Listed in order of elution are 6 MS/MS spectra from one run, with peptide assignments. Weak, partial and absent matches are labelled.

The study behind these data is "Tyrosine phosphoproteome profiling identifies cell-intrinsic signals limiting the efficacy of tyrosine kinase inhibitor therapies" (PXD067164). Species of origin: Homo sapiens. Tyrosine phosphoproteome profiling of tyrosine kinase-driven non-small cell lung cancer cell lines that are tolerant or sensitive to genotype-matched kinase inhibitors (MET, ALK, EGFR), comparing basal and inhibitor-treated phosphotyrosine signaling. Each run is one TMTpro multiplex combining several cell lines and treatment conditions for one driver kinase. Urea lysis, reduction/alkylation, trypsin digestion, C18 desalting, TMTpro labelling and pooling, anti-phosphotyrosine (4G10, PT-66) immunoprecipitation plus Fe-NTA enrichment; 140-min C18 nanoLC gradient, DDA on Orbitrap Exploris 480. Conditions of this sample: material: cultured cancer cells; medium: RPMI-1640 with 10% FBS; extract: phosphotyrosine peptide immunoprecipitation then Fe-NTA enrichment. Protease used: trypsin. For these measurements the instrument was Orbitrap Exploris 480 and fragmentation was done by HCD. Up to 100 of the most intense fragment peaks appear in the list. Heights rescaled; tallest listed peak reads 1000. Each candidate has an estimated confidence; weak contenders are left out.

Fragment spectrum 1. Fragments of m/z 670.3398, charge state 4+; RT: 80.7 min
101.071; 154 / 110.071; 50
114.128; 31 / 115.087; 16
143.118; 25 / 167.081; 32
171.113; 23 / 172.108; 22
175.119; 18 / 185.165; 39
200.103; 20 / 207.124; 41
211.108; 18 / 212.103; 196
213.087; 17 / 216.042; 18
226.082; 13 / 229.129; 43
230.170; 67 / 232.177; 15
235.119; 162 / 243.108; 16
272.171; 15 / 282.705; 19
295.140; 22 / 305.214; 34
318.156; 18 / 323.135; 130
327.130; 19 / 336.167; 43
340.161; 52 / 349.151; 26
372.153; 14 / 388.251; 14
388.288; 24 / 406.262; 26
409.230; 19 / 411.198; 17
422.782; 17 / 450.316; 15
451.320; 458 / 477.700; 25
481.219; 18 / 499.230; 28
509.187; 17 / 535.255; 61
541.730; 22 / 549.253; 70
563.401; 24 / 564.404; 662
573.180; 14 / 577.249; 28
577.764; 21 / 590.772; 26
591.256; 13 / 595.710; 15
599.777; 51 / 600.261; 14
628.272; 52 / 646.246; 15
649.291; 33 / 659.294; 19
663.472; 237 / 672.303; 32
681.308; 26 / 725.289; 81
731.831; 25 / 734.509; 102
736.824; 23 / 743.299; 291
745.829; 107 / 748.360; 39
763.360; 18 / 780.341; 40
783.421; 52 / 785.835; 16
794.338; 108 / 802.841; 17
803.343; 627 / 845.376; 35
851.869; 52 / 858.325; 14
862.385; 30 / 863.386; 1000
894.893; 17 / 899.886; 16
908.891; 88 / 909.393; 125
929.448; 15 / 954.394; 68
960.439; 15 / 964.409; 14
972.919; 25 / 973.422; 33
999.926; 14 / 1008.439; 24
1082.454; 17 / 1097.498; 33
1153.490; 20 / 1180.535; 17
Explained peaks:
451.320 → y1+
564.404 → y2+
282.705 → y2++
663.472 → y3+
734.509 → y4+
406.262 → b1+
649.291 → b2+
748.360 → b3+
863.386 → b4+
960.439 → b5+
1097.498 → b6+
549.253 → b6++
599.777 → b7++
681.308 → b8++
745.829 → b9++
803.343 → b10++
851.869 → b11++
908.891 → b12++
972.919 → b13++
1008.439 → b14++
845.376 → b4-H2O+
1180.535 → b7-H2O+
590.772 → b7-H2O++
672.303 → b8-H2O++
736.824 → b9-H2O++
794.338 → b10-H2O++
899.886 → b12-H2O++
964.409 → b13-NH3++
999.926 → b14-NH3++
143.118 → internal-AV-CO
171.113 → internal-AV
172.108 → internal-QA-CO
200.103 → internal-QA
207.124 → internal-PH-CO
212.103 → internal-PN
213.087 → internal-DP
235.119 → internal-PH
243.108 → internal-NQ
318.156 → internal-PHT-H2O
327.130 → internal-DPN
336.167 → internal-PHT
340.161 → internal-PNQ
411.198 → internal-PNQA
499.230 → internal-PHTY
509.187 → internal-TYED
628.272 → internal-PHTYE
743.299 → internal-PHTYED
101.071 → imm Q
110.071 → imm H
216.042 → imm Y(ph)
305.214 → whole tag
909.393 → b12++ isotope
973.422 → b13++ isotope
Rank 1: [+304.2071]-TY[+79.9663]VDPHTYEDPNQAVLK[+304.2071] (0.99)
Monoisotopic mass: 2677.3286 Da
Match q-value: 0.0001
From protein: Ephrin type-A receptor 2 (EPHA2, P29317)
Order not fixed by the main ion series: none

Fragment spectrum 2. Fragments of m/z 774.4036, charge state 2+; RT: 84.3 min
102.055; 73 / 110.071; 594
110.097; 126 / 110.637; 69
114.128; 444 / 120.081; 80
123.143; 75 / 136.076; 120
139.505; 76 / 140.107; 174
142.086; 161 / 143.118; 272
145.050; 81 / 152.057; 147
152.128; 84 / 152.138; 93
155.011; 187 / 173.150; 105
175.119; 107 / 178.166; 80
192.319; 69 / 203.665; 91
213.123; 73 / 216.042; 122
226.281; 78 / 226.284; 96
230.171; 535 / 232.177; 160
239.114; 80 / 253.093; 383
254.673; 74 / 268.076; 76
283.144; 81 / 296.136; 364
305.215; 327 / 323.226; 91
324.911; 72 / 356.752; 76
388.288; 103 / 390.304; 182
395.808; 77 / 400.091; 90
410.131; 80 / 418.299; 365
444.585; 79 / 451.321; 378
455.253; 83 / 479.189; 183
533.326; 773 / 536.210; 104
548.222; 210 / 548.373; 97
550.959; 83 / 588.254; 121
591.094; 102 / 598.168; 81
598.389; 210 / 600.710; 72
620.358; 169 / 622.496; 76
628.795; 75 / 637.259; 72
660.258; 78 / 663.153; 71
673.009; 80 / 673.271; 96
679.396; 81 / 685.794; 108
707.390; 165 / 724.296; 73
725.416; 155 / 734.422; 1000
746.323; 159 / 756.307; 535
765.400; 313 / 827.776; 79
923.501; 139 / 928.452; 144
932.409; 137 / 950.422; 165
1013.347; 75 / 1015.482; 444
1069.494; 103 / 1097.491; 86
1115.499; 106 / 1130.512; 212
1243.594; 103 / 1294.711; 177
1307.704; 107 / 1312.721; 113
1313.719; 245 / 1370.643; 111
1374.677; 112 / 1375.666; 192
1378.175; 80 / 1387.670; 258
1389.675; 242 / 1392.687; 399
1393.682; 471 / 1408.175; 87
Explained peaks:
451.321 → y1+
598.389 → y2+
928.452 → y4+
1015.482 → y5+
1130.512 → y6+
418.299 → b1+
533.326 → b2+
620.358 → b3+
707.390 → b4+
950.422 → b5+
1097.491 → b6+
932.409 → b5-H2O+
390.304 → a1+
679.396 → a4+
1069.494 → a6+
725.416 → parent-H3PO4++
765.400 → parent-H2O++
120.081 → imm F
136.076 → imm Y
216.042 → imm Y(ph)
305.215 → whole tag
Rank 1: [+304.2071]-LDSSY[+79.9663]FK[+304.2071] (0.99)
Monoisotopic mass: 1546.7930 Da
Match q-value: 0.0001
From protein: Protein FAM83B (FAM83B, Q5T0W9)
Order not fixed by the main ion series: none

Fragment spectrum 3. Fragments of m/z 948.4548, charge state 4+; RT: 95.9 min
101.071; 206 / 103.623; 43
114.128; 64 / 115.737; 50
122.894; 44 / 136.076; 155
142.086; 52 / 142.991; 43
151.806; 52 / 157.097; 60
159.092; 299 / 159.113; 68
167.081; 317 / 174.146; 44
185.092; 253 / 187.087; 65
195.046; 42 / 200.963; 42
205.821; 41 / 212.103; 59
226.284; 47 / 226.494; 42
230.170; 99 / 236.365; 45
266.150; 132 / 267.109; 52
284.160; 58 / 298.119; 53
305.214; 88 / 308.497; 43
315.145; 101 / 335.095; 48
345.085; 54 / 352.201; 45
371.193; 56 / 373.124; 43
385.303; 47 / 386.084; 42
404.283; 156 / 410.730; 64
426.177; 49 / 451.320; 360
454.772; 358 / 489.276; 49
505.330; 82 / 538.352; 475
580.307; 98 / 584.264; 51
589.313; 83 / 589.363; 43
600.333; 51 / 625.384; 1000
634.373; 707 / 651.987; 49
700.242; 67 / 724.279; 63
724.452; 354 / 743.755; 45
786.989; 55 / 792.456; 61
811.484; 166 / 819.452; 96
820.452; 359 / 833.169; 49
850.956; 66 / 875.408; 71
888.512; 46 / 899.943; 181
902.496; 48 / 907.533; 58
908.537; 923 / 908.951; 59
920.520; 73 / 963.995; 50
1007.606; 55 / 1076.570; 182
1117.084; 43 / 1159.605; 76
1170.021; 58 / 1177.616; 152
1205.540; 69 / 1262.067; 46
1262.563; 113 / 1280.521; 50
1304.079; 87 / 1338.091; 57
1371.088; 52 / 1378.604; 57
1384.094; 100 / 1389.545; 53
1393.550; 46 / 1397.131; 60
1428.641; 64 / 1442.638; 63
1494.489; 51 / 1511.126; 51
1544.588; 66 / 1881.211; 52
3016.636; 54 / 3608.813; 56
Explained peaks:
451.320 → y1+
538.352 → y2+
625.384 → y3+
724.452 → y4+
811.484 → y5+
908.537 → y6+
454.772 → y6++
1007.606 → y7+
404.283 → b1+
505.330 → b2+
634.373 → b3+
820.452 → b4+
1076.570 → b6+
1177.616 → b7+
1262.067 → b19++
1159.605 → b7-H2O+
1304.079 → b20-NH3++
1384.094 → b21-NH3++
792.456 → a4+
157.097 → internal-PS-CO
167.081 → internal-PS-H2O
185.092 → internal-PS
266.150 → internal-VPS-H2O
284.160 → internal-VPS
315.145 → internal-WQ
345.085 → internal-TY[+79.9663]
371.193 → internal-PSVS
101.071 → imm Q
136.076 → imm Y
159.092 → imm W
305.214 → whole tag
1262.563 → b19++ isotope
Rank 1: [+304.2071]-VTEWQQTYTY[+79.9663]DSGIHSGANTC[+57.0215]VPSVSSK[+304.2071] (0.35) or [+304.2071]-VTEWQQTY[+79.9663]TYDSGIHSGANTC[+57.0215]VPSVSSK[+304.2071] (0.35) or [+304.2071]-VTEWQQTYT[+79.9663]YDSGIHSGANTC[+57.0215]VPSVSSK[+304.2071] (0.10) or [+304.2071]-VTEWQQTYTYDSGIHS[+79.9663]GANTC[+57.0215]VPSVSSK[+304.2071] (0.05)
From protein: Junction plakoglobin (JUP, P14923)

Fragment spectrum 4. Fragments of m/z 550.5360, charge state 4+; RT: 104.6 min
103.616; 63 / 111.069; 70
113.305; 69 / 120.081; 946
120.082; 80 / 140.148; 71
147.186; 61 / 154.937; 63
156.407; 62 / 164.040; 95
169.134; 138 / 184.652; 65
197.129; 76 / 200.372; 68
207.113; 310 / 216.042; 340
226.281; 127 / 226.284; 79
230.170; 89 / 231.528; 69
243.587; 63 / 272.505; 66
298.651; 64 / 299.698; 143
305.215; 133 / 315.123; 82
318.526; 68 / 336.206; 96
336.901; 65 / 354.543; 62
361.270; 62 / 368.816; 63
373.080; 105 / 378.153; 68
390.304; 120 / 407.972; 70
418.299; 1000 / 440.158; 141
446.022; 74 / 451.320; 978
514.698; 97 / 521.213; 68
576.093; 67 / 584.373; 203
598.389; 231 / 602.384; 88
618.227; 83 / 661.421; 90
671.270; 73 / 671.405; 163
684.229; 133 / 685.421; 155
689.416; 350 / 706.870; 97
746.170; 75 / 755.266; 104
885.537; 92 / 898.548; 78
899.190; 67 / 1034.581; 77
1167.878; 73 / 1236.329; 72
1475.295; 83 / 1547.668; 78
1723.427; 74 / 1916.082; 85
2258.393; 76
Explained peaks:
451.320 → y1+
598.389 → y2+
299.698 → y2++
685.421 → y3+
418.299 → b1+
602.384 → b3+
689.416 → b4+
885.537 → b6+
584.373 → b3-H2O+
671.405 → b4-H2O+
390.304 → a1+
661.421 → a4+
169.134 → internal-PV-CO
197.129 → internal-PV
373.080 → internal-Y[+79.9663]E
440.158 → internal-PVY[+79.9663]
684.229 → internal-PVY[+79.9663]ED
755.266 → internal-PVY[+79.9663]EDA
120.081 → imm F
216.042 → imm Y(ph)
305.215 → whole tag
Rank 1: [+304.2071]-LPSSPVY[+79.9663]EDAASFK[+304.2071] (0.98)
Monoisotopic mass: 2198.1157 Da
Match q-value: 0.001
From protein: Src substrate cortactin (CTTN, Q14247)
Order not fixed by the main ion series: P2-S3, P5-V6, Y7-A11

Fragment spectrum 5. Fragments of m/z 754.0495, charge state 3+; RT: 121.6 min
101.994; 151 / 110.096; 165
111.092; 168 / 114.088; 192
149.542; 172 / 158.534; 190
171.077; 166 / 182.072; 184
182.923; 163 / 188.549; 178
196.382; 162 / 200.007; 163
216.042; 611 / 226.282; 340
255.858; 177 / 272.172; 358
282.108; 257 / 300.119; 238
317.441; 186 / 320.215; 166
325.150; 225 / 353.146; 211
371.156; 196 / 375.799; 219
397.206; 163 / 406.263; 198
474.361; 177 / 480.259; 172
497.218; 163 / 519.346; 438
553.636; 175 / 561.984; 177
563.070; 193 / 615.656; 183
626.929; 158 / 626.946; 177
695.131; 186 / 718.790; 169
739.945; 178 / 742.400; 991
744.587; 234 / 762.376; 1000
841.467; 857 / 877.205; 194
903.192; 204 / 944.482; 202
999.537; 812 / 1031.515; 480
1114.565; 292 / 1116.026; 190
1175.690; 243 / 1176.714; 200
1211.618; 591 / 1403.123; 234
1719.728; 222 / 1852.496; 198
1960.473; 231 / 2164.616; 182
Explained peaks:
272.172 → y2+
742.400 → y6+
841.467 → y7+
999.537 → y9+
1114.565 → y10+
1211.618 → y11+
406.263 → b1+
519.346 → b2+
762.376 → b3+
944.482 → b5-H2O+
1031.515 → b6-H2O+
282.108 → internal-SPD-H2O
300.119 → internal-SPD
371.156 → internal-PDSA
216.042 → imm Y(ph)
Rank 1: [+304.2071]-TIY[+79.9663]LSSPDSAVGVQWPR (0.99)
Monoisotopic mass: 2259.1261 Da
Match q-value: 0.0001
From protein: Inactive tyrosine-protein kinase PRAG1 (PRAG1, Q86YV5)
Order not fixed by the main ion series: L4-S6, S9-A10, G12-W15, P16-R17

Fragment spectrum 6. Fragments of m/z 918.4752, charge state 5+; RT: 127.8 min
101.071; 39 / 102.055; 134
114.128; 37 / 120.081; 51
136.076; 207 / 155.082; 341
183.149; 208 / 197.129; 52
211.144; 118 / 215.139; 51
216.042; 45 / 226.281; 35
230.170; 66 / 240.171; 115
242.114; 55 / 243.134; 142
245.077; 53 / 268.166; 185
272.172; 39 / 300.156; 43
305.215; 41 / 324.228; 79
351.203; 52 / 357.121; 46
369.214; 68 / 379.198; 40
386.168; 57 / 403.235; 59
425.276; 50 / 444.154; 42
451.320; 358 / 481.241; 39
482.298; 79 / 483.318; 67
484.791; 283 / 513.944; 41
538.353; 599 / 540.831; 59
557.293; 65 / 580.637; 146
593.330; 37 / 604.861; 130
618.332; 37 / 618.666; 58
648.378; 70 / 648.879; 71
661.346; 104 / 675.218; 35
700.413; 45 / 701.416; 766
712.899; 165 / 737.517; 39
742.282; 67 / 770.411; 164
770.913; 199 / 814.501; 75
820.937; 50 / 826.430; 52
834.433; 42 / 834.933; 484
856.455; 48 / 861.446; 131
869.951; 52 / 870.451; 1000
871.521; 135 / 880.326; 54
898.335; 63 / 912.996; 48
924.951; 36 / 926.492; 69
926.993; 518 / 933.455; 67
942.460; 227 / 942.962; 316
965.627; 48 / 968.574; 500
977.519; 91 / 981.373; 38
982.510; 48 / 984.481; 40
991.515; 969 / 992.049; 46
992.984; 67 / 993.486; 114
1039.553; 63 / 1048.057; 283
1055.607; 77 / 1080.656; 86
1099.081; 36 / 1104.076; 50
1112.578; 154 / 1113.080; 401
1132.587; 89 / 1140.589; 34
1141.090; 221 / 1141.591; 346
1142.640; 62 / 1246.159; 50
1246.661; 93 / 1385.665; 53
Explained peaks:
451.320 → y1+
538.353 → y2+
701.416 → y3+
814.501 → y4+
871.521 → y5+
968.574 → y6+
484.791 → y6++
1055.607 → y7+
1142.640 → y8+
1385.665 → y9+
942.460 → y15++
992.984 → y16++
737.517 → b1+
965.627 → b3+
483.318 → b3++
1080.656 → b4+
540.831 → b4++
604.861 → b5++
648.378 → b6++
712.899 → b7++
770.411 → b8++
834.933 → b9++
870.451 → b10++
926.993 → b11++
991.515 → b12++
1048.057 → b13++
1112.578 → b14++
1141.090 → b15++
1246.159 → b17++
933.455 → y15-H2O++
861.446 → b10-H2O++
982.510 → b12-H2O++
1039.553 → b13-NH3++
155.082 → internal-GP
183.149 → internal-PL-CO
197.129 → internal-IT-H2O
211.144 → internal-PL
215.139 → internal-IT
242.114 → internal-PGS
243.134 → internal-LE
245.077 → internal-ED
268.166 → internal-GPL
300.156 → internal-LEG
324.228 → internal-PLI
357.121 → internal-IY[+79.9663]
369.214 → internal-ITPG
386.168 → internal-PGSGS
425.276 → internal-PLIT
444.154 → internal-SIY[+79.9663]
101.071 → imm Q
102.055 → imm E
136.076 → imm Y
216.042 → imm Y(ph)
305.215 → whole tag
648.879 → b6++ isotope
770.913 → b8++ isotope
942.962 → y15++ isotope
993.486 → y16++ isotope
1113.080 → b14++ isotope
1141.591 → b15++ isotope
1246.661 → b17++ isotope
Rank 1: [+304.2071]-K[+304.2071]LDDQSEDEALELEGPLITPGSGSIY[+79.9663]SSPGLYSK[+304.2071] (0.99)
Monoisotopic mass: 4587.3343 Da
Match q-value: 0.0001
From protein: Fermitin family homolog 2 (FERMT2, Q96AC1)
Order not fixed by the main ion series: L2-D3, P16-L17, P20-I25